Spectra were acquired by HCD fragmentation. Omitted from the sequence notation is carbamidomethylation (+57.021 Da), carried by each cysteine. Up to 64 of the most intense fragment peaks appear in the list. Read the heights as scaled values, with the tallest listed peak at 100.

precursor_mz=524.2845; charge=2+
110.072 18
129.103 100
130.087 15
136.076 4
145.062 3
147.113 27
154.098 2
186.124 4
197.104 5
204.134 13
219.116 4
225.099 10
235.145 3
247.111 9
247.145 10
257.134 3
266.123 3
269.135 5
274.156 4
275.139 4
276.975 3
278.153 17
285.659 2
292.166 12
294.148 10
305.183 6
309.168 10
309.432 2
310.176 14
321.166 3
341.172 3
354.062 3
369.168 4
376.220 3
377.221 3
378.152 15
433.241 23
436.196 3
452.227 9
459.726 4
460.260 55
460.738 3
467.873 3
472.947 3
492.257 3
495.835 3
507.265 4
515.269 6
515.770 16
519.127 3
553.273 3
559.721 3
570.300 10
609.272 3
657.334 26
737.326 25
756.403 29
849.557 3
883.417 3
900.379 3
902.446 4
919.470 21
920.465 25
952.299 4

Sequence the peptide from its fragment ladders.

A precursor at m/z 524.2845 with charge 2+ means a neutral mass of 1046.554 Da.

y ions: C-terminus first, starting mass water plus a proton (19.018):
y1 147.113: +128.095 = K
y2 204.134: +57.021 = G
y3 305.183: +101.049 = T
y4 376.220: +71.037 = A
y5 433.241: +57.021 = G
y6 570.300: +137.059 = H
y7 657.334: +87.034 = S
y8 756.403: +99.069 = V
y9 919.470: +163.067 = Y
The last y ion falls 128.09 short of MH+, which corresponds to K

The matching peptide is KYVSHGATGK; 1046.551 Da is its calculated mass.

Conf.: 99%
Annotation: imm H = 110.07, y1-H2O = 129.10, y1-NH3 = 130.09, imm Y = 136.08, y1 = 147.11, y2-H2O = 186.12, internal SH-CO = 197.10, y2 = 204.13, internal SH = 225.10, internal HGA = 266.12, b2-H2O = 274.16, b2-NH3 = 275.14, b2 = 292.17, y3 = 305.18, y4 = 376.22, y5 = 433.24, b4-H2O = 460.26, parent-NH3++ = 515.77, y6-NH3 = 553.27, y6 = 570.30, y7 = 657.33, y8 = 756.40, y9-NH3 = 902.45, y9 = 919.47